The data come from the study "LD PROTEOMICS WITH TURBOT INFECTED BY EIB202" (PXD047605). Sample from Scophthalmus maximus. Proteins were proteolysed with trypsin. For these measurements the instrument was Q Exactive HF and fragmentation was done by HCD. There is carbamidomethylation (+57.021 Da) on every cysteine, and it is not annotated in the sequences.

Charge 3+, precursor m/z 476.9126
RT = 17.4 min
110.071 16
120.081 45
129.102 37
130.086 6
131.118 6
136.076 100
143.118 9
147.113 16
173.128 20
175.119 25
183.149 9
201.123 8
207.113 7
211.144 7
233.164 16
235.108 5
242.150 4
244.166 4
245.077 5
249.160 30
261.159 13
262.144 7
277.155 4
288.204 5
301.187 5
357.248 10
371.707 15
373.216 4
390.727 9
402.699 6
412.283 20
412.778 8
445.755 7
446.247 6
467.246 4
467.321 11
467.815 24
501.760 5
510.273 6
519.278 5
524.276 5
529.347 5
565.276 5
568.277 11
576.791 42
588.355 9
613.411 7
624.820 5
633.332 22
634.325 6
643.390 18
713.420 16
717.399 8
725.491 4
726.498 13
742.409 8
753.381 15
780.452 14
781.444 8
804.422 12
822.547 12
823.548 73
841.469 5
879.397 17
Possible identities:
* YLDEQHNQLLR: high, 99%
Modified residues: none
Elemental formula: C62H97N19O20
Theoretical neutral mass: 1427.7157 Da
Mass error: +0.2 ppm
Share of listed intensity explained: 36%
Bonds covered: 8 of 10
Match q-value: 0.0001
Peak labels: y1 175.119, y2 288.204, y4 529.347, y5 643.390, y6 780.452, y6++ 390.727, y8++ 519.278, y9++ 576.791, y10++ 633.332, b2 277.155, y7-NH3++ 446.247, y8-H2O++ 510.273, y9-NH3++ 568.277, y10-NH3++ 624.820, a2 249.160, immonium H 110.071, immonium Y 136.076